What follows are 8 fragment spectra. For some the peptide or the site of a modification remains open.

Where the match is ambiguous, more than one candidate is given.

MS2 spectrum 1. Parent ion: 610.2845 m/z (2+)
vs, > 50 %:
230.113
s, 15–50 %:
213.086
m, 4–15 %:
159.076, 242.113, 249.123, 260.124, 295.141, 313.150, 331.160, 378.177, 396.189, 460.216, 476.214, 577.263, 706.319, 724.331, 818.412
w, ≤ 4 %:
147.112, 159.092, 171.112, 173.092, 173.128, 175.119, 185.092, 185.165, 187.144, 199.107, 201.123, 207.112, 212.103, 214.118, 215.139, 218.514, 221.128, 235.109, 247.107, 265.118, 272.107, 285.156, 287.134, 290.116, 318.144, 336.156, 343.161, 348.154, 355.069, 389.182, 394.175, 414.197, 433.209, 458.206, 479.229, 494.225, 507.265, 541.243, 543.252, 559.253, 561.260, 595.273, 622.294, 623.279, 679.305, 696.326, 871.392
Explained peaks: 159.076 is b2; 171.112 is internal-TP-CO; 173.092 is internal-TA; 199.107 is internal-TP; 207.112 is internal-AY-CO; 212.103 is y2-H2O; 213.086 is y2-NH3; 221.128 is internal-TF-CO; 230.113 is y2; 235.109 is internal-AY; 242.113 is b3-H2O; 247.107 is internal-YT-H2O; 249.123 is internal-TF; 260.124 is b3; 265.118 is internal-YT; 295.141 is internal-FF; 313.150 is b4-H2O; 318.144 is internal-TAY-H2O; 331.160 is b4; 336.156 is internal-TAY; 396.189 is internal-TFF; 460.216 is y4-H2O; 476.214 is b5-H2O; 494.225 is b5; 559.253 is internal-YTFF; 577.263 is b6-H2O; 595.273 is b6; 724.331 is b7-H2O; 871.392 is b8-H2O
Putative peptide: TGTAYTFFTPN
Conf.: high, 99%
Runners-up: -
Monoisotopic mass: 1218.5557 Da
Explained intensity: 72%
Cleavages seen: 6 of 10
Taxon: Homo sapiens

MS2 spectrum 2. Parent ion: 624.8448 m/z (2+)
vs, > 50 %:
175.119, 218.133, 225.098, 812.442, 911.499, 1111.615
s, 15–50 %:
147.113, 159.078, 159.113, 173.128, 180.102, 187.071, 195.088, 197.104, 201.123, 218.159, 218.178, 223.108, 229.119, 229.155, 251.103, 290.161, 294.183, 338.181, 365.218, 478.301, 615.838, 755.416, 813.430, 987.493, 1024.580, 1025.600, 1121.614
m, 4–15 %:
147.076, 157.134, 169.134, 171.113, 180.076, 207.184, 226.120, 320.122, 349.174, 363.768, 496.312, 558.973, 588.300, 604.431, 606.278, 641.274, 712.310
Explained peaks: 171.113 is internal-LG; 173.128 is internal-SL-CO; 175.119 is y1; 197.104 is a2; 201.123 is internal-SL; 225.098 is b2; 226.120 is internal-PQ; 338.181 is b3; 615.838 is prec-H2O++; 755.416 is y7; 812.442 is y8; 911.499 is y9; 1024.580 is y10; 1111.615 is y11
Putative peptide: HSLVGPQQLGGR
Conf.: high, 99%
Runners-up: -
Monoisotopic mass: 1247.6735 Da
Explained intensity: 49%
Cleavages seen: 6 of 11
Taxon: Homo sapiens

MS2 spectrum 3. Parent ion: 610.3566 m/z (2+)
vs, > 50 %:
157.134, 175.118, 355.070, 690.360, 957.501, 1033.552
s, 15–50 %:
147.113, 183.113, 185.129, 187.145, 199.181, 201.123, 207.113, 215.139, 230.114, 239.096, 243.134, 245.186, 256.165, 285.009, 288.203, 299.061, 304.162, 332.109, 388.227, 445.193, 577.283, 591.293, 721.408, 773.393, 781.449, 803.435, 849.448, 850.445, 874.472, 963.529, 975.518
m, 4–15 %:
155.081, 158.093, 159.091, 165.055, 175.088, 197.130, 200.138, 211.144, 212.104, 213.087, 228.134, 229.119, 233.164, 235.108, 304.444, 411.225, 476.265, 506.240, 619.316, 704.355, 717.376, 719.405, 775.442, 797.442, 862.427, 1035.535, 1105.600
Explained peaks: 157.134 is a2; 185.129 is b2; 245.186 is y2; 476.265 is b5; 591.293 is b6; 690.360 is b7; 775.442 is a8; 803.435 is b8; 874.472 is b9; 957.501 is b10-H2O; 975.518 is b10
Putative peptide: AIGPHDVLATLL
Conf.: high, 99%
Runners-up: -
Monoisotopic mass: 1218.6972 Da
Explained intensity: 28%
Cleavages seen: 7 of 11
Taxon: Homo sapiens

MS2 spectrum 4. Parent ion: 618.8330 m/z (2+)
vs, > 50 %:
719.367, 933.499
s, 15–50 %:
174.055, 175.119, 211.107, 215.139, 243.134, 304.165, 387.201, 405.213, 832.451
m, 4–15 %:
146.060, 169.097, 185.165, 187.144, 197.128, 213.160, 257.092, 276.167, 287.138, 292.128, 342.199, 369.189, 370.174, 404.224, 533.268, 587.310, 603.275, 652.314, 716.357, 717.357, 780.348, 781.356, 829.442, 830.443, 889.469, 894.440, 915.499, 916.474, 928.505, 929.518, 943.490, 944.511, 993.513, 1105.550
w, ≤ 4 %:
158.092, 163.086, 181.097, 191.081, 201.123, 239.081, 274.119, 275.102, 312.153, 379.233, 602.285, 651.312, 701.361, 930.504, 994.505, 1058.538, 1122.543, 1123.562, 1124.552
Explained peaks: 158.092 is y1-NH3; 175.119 is y1; 185.165 is internal-LV-CO; 187.144 is internal-TL-CO; 197.128 is internal-TL-H2O; 213.160 is internal-LV; 215.139 is internal-TL; 274.119 is internal-W[Trp->Kynurenin]T-H2O; 276.167 is y2; 292.128 is internal-W[Trp->Kynurenin]T; 304.165 is b2; 387.201 is b3-H2O; 404.224 is y3; 405.213 is b3; 533.268 is y4; 602.285 is y5-H2O; 603.275 is y5-NH3; 701.361 is y6-H2O; 719.367 is y6; 832.451 is y7; 916.474 is y8-NH3; 933.499 is y8; 943.490 is b8-H2O
Putative peptide: LW[Trp->Kynurenin]TLVSEQTR
Conf.: fairly high, 90%
Runners-up: -
Monoisotopic mass: 1235.6510 Da
Explained intensity: 60%
Cleavages seen: 7 of 9
Taxon: Homo sapiens

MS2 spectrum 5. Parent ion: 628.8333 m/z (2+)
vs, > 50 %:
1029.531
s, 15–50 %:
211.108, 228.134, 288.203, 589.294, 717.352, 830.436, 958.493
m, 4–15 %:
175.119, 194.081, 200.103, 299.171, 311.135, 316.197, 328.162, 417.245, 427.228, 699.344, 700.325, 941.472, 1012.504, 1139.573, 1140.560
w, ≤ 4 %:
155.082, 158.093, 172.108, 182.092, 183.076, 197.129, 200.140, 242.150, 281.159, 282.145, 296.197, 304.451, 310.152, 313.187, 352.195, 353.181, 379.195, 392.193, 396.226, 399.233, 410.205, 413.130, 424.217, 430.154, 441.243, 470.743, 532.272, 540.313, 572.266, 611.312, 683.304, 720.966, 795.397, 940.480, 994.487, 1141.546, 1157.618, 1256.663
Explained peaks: 158.093 is y1-NH3; 172.108 is internal-AQ-CO; 175.119 is y1; 200.103 is internal-AQ; 200.140 is a2; 211.108 is b2-NH3; 228.134 is b2; 242.150 is internal-QL; 281.159 is b3-H2O; 282.145 is b3-NH3; 299.171 is b3; 313.187 is internal-AQL; 399.233 is a4; 410.205 is b4-NH3; 427.228 is b4; 540.313 is b5; 572.266 is y4-NH3; 589.294 is y4; 700.325 is y5-NH3; 717.352 is y5; 830.436 is y6; 941.472 is y7-NH3; 958.493 is y7; 1012.504 is y8-NH3; 1029.531 is y8
Putative peptide: QVAQLQNHYR
Conf.: medium, 75%
Runners-up: -

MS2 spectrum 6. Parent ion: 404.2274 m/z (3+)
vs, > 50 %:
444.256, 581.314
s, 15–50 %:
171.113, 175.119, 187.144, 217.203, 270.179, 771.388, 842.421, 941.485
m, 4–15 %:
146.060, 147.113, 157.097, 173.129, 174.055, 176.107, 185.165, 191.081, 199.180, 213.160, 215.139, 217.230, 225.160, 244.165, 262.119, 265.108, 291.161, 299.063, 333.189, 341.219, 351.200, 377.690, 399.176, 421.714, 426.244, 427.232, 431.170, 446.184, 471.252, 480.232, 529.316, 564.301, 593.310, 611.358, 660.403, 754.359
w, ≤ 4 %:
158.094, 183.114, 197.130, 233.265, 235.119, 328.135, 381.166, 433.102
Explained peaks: 157.097 is b2; 158.094 is y1-NH3; 171.113 is internal-GI; 175.119 is y1; 185.165 is internal-IV-CO; 213.160 is internal-IV; 235.119 is internal-HP; 262.119 is internal-AW[Trp->Kynurenin]; 270.179 is b3; 291.161 is y5++; 341.219 is internal-GIVA; 377.690 is y6-NH3++; 399.176 is internal-AW[Trp->Kynurenin]H; 421.714 is y7++; 426.244 is y4-H2O; 427.232 is y4-NH3; 444.256 is y4; 471.252 is y8++; 581.314 is y5; 754.359 is y6-NH3; 771.388 is y6; 842.421 is y7; 941.485 is y8
Putative peptide: VGIVAW[Trp->Kynurenin]HPTAR
Conf.: fairly high, 90%
Runners-up: -
Monoisotopic mass: 1209.6618 Da
Explained intensity: 65%
Cleavages seen: 7 of 10
Taxon: Homo sapiens

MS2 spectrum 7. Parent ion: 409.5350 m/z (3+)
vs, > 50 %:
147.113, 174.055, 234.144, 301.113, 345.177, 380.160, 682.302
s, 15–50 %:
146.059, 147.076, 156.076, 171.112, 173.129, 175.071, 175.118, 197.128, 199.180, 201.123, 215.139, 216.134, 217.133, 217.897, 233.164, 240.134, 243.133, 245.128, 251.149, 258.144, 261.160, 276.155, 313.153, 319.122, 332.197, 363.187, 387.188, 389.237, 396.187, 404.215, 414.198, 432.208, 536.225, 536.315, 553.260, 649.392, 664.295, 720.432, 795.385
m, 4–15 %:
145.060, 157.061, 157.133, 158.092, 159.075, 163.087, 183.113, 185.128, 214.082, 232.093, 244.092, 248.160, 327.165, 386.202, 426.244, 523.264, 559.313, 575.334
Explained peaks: 147.076 is a2; 147.113 is y1; 157.061 is b2-H2O; 175.071 is b2; 214.082 is internal-SSG-H2O; 216.134 is y2-H2O; 232.093 is internal-SSG; 234.144 is y2; 240.134 is internal-SGL-H2O; 244.092 is b3-H2O; 258.144 is internal-SGL; 301.113 is b4-H2O; 319.122 is b4; 345.177 is y3-H2O; 363.187 is y3; 404.215 is a5; 414.198 is b5-H2O; 432.208 is b5; 553.260 is y4; 664.295 is y5-H2O; 682.302 is y5; 795.385 is y6
Putative peptide: SSSGLLEW[Trp->Kynurenin]ESK
Conf.: fairly high, 90%
Runners-up: -
Monoisotopic mass: 1225.5826 Da
Explained intensity: 45%
Cleavages seen: 8 of 10
Taxon: Homo sapiens

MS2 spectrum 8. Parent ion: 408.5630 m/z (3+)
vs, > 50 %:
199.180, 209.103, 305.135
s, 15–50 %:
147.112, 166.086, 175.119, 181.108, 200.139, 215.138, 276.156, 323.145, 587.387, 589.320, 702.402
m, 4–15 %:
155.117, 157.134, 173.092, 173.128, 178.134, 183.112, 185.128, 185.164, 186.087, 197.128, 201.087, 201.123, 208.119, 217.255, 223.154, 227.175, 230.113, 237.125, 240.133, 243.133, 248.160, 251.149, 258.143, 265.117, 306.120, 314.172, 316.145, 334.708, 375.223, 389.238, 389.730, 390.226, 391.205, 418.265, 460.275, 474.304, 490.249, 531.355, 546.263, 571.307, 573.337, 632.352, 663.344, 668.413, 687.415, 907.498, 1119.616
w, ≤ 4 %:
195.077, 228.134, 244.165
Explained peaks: 147.112 is y1; 200.139 is a2; 201.123 is y4-NH3++; 228.134 is b2; 248.160 is y2; 334.708 is y6++; 389.730 is y7-H2O++; 390.226 is y7-NH3++; 418.265 is y4; 668.413 is y6; 907.498 is y8-H2O
Putative peptide: NLAEQHLGLTK
Conf.: fairly high, 90%
Runners-up: -
Monoisotopic mass: 1222.6670 Da
Explained intensity: 14%
Cleavages seen: 5 of 10
Taxon: Homo sapiens

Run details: The sample comes from Homo sapiens. The digest was prepared with trypsin. The peptides were measured on Q Exactive HF. Charge deconvolution was applied to those fragments whose charge was readable.